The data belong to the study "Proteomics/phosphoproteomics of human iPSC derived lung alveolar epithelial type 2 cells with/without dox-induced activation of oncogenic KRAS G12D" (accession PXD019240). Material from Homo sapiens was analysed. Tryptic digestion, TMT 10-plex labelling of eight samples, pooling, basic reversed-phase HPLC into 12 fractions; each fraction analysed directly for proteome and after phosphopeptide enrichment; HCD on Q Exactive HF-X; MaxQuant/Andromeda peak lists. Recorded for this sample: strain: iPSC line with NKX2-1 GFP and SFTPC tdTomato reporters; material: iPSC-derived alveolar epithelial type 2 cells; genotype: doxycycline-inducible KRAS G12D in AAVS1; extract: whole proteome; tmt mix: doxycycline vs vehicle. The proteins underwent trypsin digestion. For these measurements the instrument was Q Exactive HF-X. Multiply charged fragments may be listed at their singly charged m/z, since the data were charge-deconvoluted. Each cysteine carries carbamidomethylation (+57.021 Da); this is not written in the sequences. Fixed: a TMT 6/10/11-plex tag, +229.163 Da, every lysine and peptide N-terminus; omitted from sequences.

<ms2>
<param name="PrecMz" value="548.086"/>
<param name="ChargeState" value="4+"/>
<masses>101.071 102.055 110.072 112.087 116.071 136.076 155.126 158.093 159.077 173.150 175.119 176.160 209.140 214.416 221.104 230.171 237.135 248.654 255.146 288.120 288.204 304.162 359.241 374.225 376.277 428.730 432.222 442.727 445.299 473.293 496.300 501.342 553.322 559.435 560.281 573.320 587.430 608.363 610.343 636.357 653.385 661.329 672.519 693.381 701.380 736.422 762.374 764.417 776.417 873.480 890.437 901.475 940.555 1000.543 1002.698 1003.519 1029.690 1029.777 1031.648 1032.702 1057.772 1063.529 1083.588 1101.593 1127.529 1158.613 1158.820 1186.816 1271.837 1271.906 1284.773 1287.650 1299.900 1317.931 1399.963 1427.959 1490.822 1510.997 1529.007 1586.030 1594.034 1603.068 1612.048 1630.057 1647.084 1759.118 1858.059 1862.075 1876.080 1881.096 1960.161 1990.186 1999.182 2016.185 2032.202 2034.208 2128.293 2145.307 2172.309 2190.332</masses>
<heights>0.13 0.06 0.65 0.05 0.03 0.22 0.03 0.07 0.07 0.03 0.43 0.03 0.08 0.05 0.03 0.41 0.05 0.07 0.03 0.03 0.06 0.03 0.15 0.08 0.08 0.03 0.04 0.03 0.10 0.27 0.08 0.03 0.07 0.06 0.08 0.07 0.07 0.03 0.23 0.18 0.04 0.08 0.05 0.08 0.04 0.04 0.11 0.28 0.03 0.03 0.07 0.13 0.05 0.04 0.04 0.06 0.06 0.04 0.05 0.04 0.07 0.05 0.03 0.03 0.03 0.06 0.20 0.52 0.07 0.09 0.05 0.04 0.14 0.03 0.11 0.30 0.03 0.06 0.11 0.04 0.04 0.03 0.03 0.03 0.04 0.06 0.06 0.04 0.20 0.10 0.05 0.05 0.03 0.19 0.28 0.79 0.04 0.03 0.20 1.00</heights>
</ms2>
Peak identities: 175.119 is y1 +R | 304.162 is y2 +E | 432.222 is y3 +Q | 560.281 is y4 +Q | 661.329 is y5 +T | 762.374 is y6 +T | 890.437 is y7 +Q | 1003.519 is y8 +I | 587.430 is b1 +K | 1057.772 is b3 +LK | 1186.816 is b4 +E | 1299.900 is b5 +I | 1427.959 is b6 +Q | 1529.007 is b7 +T | 1630.057 is b8 +T | 158.093 is y1-NH3 | 1510.997 is b7-H2O | 1612.048 is b8-H2O | 559.435 is a1 | 672.519 is a2 | 1029.777 is a3 | 1158.820 is a4 | 1271.906 is a5 | 1399.963 is a6 | 101.071 is immonium Q | 102.055 is immonium E | 112.087 is immonium R-NH3 | 230.171 is tag ion
Peptide call: KLKEIQTTQQER
Posterior probability: 99%
Modified residues: only the fixed ones | Theoretical neutral mass: 2188.3148 Da | Matched intensity: 32% | Cleavages seen: 10 of 11 | Taxon: Homo sapiens | Residues the ladder does not order: L2-K3